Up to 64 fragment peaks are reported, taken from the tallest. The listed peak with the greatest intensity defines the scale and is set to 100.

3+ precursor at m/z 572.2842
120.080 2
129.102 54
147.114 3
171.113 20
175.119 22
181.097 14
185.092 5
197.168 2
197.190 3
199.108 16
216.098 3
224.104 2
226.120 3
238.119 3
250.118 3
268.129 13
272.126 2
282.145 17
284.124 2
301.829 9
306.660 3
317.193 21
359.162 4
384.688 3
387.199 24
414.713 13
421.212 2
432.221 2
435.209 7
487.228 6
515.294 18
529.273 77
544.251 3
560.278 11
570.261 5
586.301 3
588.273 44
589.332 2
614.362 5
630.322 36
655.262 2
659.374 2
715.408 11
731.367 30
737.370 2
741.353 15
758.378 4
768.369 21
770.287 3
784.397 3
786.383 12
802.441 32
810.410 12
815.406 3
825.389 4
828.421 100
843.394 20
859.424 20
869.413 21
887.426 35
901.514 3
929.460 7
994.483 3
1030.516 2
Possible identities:
#1 SRDQTPTTPTTPDAAR (very high)
Modified residues: none
Theoretical neutral mass: 1713.8282 Da
Matched intensity: 67%
Bond coverage: 12 of 15
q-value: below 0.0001
Observed mass: 1713.831 Da
Order not fixed by the main ion series: S1-D3
Identified fragments: 171.11 TP-CO internal, 175.12 y1, 181.10 TP-H2O internal, 199.11 TP internal, 284.12 PDA internal, 306.66 y6-H2O 2+, 317.19 y3, 359.16 b3, 384.69 b7-H2O 2+, 414.71 y8 2+, 432.22 y4, 435.21 b8-H2O 2+, 487.23 b4, 529.27 y5, 560.28 a5, 570.26 b5-H2O, 588.27 b5, 630.32 y6, 731.37 y7, 758.38 a7, 768.37 b7-H2O, 786.38 b7, 810.41 y8-H2O, 828.42 y8, 859.42 a8, 869.41 b8-H2O, 887.43 b8, 929.46 y9, 1030.52 y10

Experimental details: organism=Sordaria macrospora. Sample details: strain: R19027 (wild type); genotype: wild type; genome: PRJNA391581; material: mycelium; time: 7 days; medium: BMM liquid medium; method: trypsin digestion, pH 8. The proteins underwent trypsin digestion.